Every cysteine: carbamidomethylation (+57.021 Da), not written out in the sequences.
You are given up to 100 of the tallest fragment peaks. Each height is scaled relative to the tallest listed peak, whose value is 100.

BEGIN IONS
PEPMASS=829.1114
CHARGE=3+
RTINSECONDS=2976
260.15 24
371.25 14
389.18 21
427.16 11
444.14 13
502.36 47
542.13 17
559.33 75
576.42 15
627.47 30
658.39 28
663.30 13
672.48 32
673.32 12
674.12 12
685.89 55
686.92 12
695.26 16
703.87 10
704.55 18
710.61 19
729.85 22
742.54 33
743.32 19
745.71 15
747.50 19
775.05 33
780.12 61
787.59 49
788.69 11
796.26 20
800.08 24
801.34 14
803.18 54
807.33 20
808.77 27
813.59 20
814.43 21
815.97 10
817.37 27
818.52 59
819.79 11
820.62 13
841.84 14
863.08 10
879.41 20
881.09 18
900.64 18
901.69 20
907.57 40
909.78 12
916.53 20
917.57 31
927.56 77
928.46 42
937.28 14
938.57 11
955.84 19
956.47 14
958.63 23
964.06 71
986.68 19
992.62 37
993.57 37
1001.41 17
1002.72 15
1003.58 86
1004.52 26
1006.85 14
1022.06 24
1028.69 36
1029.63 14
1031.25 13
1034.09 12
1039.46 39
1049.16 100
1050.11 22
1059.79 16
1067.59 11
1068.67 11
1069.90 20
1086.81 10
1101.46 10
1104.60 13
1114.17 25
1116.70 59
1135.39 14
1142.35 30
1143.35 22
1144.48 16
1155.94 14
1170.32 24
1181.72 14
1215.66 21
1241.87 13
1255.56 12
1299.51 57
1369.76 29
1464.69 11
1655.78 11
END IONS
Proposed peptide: AMLQDIAALTGGQVISEEVGLELK (confident, 99%)
Calculated mass: 2484.3145 Da; Error: -0.9 ppm; Backbone bonds with an ion: 16 of 23; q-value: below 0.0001; Precursor neutral mass: 2484.312 Da
Annotated peaks: 260.15: y2 | 371.25: y3-H2O | 389.18: y3 | 444.14: b4 | 502.36: y4 | 559.33: y5 or b5 | 658.39: y6 | 672.48: b6 or y12++ | 729.85: y14++ | 780.12: y15++ | 787.59: y7 | 788.69: y7 13C | 814.43: b8 | 907.57: y18++ | 916.53: y8 | 927.56: b9 | 928.46: b9 13C | 964.06: y19++ or b19++ | 992.62: b20++ | 1003.58: y9 | 1004.52: y9 13C | 1028.69: b10 | 1029.63: b10 13C | 1049.16: b21++ | 1067.59: b11-H2O | 1116.70: y10 | 1142.35: y22++ | 1170.32: b23++ | 1215.66: y11 | 1369.76: b14

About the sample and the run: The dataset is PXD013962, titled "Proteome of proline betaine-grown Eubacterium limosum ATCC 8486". The sample was prepared from Eubacterium limosum. Conditions of this sample: strain: ATCC 8486; material: cells; medium: defined medium with 50 mM proline betaine; treatment: growth substrate proline betaine. Protein digestion was performed with trypsin. Instrument of acquisition: Orbitrap Fusion. MS2 resolution: low (0.5 m/z tolerance).